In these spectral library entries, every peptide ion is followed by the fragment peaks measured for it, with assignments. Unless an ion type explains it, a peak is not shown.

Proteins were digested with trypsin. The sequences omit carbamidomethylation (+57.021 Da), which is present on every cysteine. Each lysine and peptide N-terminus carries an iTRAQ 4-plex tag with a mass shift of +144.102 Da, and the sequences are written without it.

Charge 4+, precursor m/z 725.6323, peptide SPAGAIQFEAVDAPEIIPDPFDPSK
84.045 80 <immonium E-H2O> | 86.096 651 <immonium L/I> | 101.071 74 <immonium Q> | 102.055 39 <immonium E> | 120.081 359 <immonium F> |
141.102 11 <int. PA-CO> | 143.118 11 <int. AV-CO> | 167.081 16 <int. PS-H2O> | 169.097 19 <int. PA> | 171.114 13 <int. AV> |
185.092 76 <int. PS> | 199.107 128 <int. PE-CO> | 201.087 22 <int. EA> | 213.087 172 <int. PD> | 215.102 14 <int. VD> |
217.133 131 <int. PF-CO> | 227.102 464 <int. PE> | 232.146 42 <b1> | 238.155 42 <y3++> | 242.150 41 <int. IQ> |
243.135 10 <int. EI> | 245.128 44 <int. PF> | 276.134 11 <int. QF> | 277.118 139 <int. FE> | 286.140 60 <int. AVD> |
291.217 135 <y1> | 297.156 36 <int. PAGA> | 298.140 45 <int. APE> | 340.186 290 <int. PEI> | 348.154 37 <int. FEA> |
360.155 203 <int. DPF> | 378.249 88 <y2> | 400.232 56 <b3> | 405.177 22 <int. QFE> | 411.222 16 <int. APEI> |
413.167 74 <int. DAPE> | 417.729 222 <y6++> | 453.269 53 <int. PEII> | 457.250 66 <b4> | 475.302 1000 <y3> |
500.294 42 <a5> | 528.293 515 <b5> | 538.301 13 <int. PAGAIQ> | 580.306 14 <y9++> | 590.331 123 <y4> |
613.383 22 <a6> | 641.376 258 <b6> | 737.393 51 <y5> | 769.434 346 <b7> | 834.451 297 <y6> |
916.496 51 <b8> | 949.457 16 <y7> | 1045.529 65 <b9> | 1046.532 206 <y8> | 1116.583 71 <b10> |
1159.605 15 <y9> | 1330.655 15 <b12>
ID confidence: very high, 99%